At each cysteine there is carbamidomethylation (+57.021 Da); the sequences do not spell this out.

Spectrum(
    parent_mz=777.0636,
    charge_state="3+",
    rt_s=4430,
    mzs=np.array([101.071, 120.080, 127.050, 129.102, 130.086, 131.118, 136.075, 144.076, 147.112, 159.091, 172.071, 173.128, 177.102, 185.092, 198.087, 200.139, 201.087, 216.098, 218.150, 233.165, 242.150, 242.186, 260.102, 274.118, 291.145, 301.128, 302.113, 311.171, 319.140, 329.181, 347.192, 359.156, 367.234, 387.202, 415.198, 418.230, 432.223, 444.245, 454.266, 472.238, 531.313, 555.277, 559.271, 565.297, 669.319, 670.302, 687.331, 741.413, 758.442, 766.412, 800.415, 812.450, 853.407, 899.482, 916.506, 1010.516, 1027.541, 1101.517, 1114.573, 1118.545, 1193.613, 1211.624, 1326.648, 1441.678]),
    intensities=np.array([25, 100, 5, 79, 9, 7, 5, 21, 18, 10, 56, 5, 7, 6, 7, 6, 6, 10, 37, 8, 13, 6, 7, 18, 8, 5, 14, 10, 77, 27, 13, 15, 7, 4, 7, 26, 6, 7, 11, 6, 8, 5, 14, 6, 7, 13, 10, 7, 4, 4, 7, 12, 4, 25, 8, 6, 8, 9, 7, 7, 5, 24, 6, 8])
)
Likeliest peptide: no reliable match
Measured neutral mass: 2328.169 Da

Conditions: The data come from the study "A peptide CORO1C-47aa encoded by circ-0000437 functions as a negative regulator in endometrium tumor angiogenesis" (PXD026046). Species: Homo sapiens. Experimental condition: strain: HEC-1-B; material: cells; treatment: IgG control immunoprecipitation. Proteolytic enzyme: trypsin. How were the spectra acquired? On LTQ Orbitrap Elite, using HCD.